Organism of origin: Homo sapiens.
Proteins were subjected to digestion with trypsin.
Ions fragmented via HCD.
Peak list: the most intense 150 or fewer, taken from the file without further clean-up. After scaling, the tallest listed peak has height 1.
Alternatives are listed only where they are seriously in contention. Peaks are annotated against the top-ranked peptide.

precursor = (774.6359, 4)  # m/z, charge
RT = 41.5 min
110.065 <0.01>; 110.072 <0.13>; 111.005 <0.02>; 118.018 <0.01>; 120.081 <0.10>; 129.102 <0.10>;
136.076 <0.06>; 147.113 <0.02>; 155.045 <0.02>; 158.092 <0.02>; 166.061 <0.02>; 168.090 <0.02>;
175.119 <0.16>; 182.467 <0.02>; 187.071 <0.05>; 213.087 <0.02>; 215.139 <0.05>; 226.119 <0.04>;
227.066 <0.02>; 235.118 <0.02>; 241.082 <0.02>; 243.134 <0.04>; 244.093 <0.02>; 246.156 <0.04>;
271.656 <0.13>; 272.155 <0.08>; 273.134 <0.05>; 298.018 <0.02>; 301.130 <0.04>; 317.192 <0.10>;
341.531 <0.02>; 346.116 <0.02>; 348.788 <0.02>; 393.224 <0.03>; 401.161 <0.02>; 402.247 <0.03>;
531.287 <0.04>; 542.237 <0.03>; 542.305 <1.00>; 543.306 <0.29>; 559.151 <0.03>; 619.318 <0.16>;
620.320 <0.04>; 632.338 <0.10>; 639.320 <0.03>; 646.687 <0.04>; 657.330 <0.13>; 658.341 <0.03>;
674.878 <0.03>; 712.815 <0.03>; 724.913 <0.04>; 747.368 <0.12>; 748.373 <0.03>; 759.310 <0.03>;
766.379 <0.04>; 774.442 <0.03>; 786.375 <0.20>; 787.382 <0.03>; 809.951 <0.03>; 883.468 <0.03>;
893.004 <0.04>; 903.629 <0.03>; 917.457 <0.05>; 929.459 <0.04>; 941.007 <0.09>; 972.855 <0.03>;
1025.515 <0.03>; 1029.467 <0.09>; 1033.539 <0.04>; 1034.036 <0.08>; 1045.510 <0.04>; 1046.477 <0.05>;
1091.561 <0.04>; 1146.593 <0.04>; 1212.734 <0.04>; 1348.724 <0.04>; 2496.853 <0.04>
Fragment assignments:
m/z 175.119: y_1
m/z 246.156: y_2
m/z 317.192: y_3
m/z 542.305: y_5
m/z 271.656: y_5(2+)
m/z 657.330: y_6
m/z 786.375: y_7
m/z 1029.467: y_10
m/z 1212.734: b_10
m/z 724.913: b_12(2+)
m/z 941.007: b_16(2+)
m/z 646.687: b_17(3+)
m/z 1034.036: b_18(2+)
m/z 158.092: y_1-NH3
m/z 639.320: y_6-H2O
m/z 1046.477: y_20-H2O(2+)
m/z 213.087: b_2-H2O
m/z 1025.515: b_18-NH3(2+)
m/z 1146.593: b_21-H2O(2+)
m/z 187.071: internal-GE
m/z 215.139: internal-TI
m/z 226.119: internal-PQ
m/z 244.093: internal-GEG
m/z 110.072: imm(H)
m/z 120.081: imm(F)
m/z 272.155: y_5(2+)+i
m/z 543.306: y_5+i
m/z 787.382: y_7+i
First choice: [+42.0106]-STIVKQMRILHVNGFNGEGGEEDPQAAR - 90%
Mods: acetylation on the N-terminus | Elemental formula: C131H211N41O44S | Precursor error: -3.5 ppm | Backbone bonds with an ion: 11 of 27 | Source protein: Guanine nucleotide-binding protein G(s) subunit alpha isoforms short (GNAS, P63092) | Taxon: Homo sapiens | Stretches of unproven order: S1-L10, H11-V12, N13-N16, G19-E21, P24-Q25